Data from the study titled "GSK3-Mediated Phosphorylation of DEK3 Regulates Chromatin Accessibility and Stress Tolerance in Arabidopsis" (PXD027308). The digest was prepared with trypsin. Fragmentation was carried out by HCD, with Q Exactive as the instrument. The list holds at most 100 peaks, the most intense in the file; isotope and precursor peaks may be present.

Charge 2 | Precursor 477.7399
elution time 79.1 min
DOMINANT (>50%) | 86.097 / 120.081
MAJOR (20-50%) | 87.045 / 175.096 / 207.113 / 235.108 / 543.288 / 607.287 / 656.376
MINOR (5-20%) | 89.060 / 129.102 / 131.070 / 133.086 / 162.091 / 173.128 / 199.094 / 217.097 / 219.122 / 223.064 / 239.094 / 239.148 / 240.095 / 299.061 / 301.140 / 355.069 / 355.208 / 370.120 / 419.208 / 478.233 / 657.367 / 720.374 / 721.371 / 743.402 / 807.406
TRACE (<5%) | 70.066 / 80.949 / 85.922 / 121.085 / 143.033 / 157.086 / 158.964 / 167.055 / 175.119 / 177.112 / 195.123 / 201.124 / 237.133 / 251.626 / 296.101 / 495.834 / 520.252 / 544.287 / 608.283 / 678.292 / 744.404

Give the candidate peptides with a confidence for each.
FSLSTPM(ox)R
How sure: 99%
Alternatives: nothing close

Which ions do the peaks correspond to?
175.119: y1 +R
419.208: y3 +PM(ox)
520.252: y4 +T
607.287: y5 +S
720.374: y6 +L
807.406: y7 +S
235.108: b2 +FS
355.208: y3-CH4SO
251.626: y4-H2O^2+
543.288: y5-CH4SO
656.376: y6-CH4SO
743.402: y7-CH4SO
217.097: b2-H2O
207.113: a2
173.128: SL-CO internal
201.124: SL internal
70.066: imm P
86.097: imm L/I
120.081: imm F
121.085: imm F M+1
544.287: y5-CH4SO M+1
744.404: y7-CH4SO M+1

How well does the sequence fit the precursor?
Expected m/z 477.7393; deviation +1.3 ppm.

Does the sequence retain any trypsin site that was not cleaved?
Zero.